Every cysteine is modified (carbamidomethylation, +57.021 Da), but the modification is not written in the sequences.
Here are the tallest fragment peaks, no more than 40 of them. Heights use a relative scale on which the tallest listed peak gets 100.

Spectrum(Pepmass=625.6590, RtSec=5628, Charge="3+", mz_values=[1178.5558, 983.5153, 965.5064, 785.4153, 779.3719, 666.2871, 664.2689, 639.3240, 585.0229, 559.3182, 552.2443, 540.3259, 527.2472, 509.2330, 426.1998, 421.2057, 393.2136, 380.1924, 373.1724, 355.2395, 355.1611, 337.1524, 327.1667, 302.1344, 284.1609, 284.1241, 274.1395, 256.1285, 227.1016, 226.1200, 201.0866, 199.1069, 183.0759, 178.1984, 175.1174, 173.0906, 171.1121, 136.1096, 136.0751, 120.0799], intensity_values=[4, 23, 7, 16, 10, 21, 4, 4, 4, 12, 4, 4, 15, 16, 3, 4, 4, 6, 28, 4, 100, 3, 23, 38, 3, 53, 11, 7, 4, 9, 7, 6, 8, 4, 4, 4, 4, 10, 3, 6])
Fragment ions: 175.12 y1; 559.32 y5; 785.42 y7; 393.21 y7^2; 983.52 y9; 421.21 b3; 552.24 b4; 666.29 b5; 779.37 b6; 965.51 y9-H2O; 136.11 a1; 284.16 int(SPV)
Sequence: [Dimethyl:2H(4)]-MQEMNLLPTPESPVTR
How sure: strong, 90%
PTMs: a deuterated dimethyl label on the N-terminus; Chemical formula: C80H131[2H]4N21O26S2; Monoisotopic mass: 1873.9580 Da; Explained intensity: 24%; Cleavages seen: 8 of 15; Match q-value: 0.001; Source protein: 26S proteasome regulatory subunit 6A (Psmc3, O88685); Protein positions: 1-16; Organism: Mus musculus; Precursor neutral mass: 1873.955 Da; Order taken from the database: M1-E3, P8-T9, P10-E11, S12-T15

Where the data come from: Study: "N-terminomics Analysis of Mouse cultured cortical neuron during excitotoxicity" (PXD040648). The sample comes from Mus musculus. Sample details: strain: C57BL/6; material: primary cortical neurons (embryonic, 7 days in vitro); medium: neurobasal medium with B27; extract: N-terminal peptide enrichment (TAILS); fraction: fraction 1. Proteolysis was carried out with trypsin. Recorded with HCD fragmentation (instrument: LTQ Orbitrap).